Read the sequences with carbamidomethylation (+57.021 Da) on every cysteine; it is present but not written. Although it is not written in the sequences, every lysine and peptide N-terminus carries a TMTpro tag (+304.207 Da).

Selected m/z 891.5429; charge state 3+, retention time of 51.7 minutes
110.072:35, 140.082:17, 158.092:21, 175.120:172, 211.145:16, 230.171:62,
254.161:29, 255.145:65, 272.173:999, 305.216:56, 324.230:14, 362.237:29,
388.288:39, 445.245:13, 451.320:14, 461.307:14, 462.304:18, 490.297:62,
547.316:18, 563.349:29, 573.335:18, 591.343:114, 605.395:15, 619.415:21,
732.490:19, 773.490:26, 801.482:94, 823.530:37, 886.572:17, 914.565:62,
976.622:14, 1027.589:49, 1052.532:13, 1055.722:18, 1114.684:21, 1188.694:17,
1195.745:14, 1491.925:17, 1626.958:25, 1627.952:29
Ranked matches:
* GQTPLILSVKPSFLVPDPR: 99%
Calculated mass: 2671.5922 Da | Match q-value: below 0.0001 | Precursor neutral mass: 2671.607 Da | Order not fixed by the main ion series: P4-L5, L7-S8, V9-K10, P11-D17
What each peak is:
- y(1)-17, 158.092
- y(1), 175.120
- int. PL, 211.145
- y(2)-18, 254.161
- y(2)-17, 255.145
- y(2), 272.173
- whole tag, 305.216
- int. PLI, 324.230
- b(1), 362.237
- int. PSFL, 445.245
- a(2), 462.304
- b(2), 490.297
- a(3), 563.349
- b(3)-18, 573.335
- b(3), 591.343
- int. SVK, 619.415
- a(5), 773.490
- b(5), 801.482
- b(10)^2, 823.530
- a(6), 886.572
- b(6), 914.565
- b(8), 1114.684
- b(9)-18, 1195.745
- y(12)-18, 1627.952

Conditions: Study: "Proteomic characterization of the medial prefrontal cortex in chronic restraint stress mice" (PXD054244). The sample analysed here came from Mus musculus. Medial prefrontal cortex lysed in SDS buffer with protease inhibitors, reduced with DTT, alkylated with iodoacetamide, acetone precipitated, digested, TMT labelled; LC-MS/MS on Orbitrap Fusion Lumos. Recorded for this sample: material: medial prefrontal cortex. The peptides come from proteins digested with trypsin. Source instrument: Orbitrap Fusion Lumos.